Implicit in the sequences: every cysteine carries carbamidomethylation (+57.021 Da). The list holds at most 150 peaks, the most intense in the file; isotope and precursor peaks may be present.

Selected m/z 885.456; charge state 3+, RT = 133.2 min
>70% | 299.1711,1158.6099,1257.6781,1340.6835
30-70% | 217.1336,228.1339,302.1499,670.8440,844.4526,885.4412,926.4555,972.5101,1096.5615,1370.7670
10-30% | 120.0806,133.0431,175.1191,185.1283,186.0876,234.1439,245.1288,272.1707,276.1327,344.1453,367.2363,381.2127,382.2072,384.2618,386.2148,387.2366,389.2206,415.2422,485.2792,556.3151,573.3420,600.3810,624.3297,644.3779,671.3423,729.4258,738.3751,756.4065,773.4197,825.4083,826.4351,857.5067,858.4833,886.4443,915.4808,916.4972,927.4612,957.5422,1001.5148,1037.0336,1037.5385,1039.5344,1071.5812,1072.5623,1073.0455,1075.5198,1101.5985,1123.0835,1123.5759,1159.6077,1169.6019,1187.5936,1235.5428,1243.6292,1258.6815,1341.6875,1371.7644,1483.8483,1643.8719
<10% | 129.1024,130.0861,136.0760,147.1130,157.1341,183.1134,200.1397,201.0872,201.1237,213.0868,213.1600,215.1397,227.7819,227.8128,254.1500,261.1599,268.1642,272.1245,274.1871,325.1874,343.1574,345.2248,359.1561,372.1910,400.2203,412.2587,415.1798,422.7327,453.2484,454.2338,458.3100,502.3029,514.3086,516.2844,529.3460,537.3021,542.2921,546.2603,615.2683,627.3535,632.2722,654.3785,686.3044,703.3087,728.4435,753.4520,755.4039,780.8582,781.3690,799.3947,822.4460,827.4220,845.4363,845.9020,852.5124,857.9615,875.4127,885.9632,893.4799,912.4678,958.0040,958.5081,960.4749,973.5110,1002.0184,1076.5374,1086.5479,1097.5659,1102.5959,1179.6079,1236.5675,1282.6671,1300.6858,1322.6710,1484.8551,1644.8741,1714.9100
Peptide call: AGIGLLEVVLEPDLCCGEEAALAVR, probability 90%
Elemental formula: C114H192N30O38S2 | Monoisotopic mass: 2653.3455 Da | Backbone bonds with an ion: 16 of 24 | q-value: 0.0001 | From protein: Glutamyl-tRNA(Gln) amidotransferase subunit B, mitochondrial (Gatb, Q99JT1) | Organism: Mus musculus | Measured neutral mass: 2653.346 Da | Residues the ladder does not order: A1-G4, L6-E7, L10-E11, P12-L14, G17-E18
Fragment annotation: b4 (299.1711) | y9 (915.4808) | y10 (1075.5198) | y1 (175.1191) | y21-H2O^2 (1169.6019) | y7 (729.4258) | y6 (600.3810) | imm(C(cam)) (133.0431) | y11 (1235.5428) | a5 (384.2618) | y14^2 (780.8582) | b8 (753.4520) | y3 (345.2248) | b7 (654.3785) | b9 (852.5124) | y5 (529.3460) | y4 (458.3100) | b5 (412.2587) | y2 (274.1871)
Likely co-fragmented peptide: INALTAASEAACLIVSVDETIKNPR [z=3] - b2 (228.1339) | y2 (272.1707) | y3 (386.2148) | y4 (514.3086) | y6 (728.4435) | y8 (972.5101) | y9 (1071.5812) | y10 (1158.6099) | y11 (1257.6781) | y12 (1370.7670) | y13 (1483.8483) | y14 (1643.8719) | y15 (1714.9100)

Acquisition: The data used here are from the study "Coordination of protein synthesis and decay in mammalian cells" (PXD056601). Origin (species): Mus musculus. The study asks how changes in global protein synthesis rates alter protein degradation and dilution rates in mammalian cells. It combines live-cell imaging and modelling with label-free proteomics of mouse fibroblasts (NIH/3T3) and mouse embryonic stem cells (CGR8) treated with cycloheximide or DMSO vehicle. The digesting enzyme was trypsin. Instrument: Orbitrap Exploris 480; fragmentation: HCD.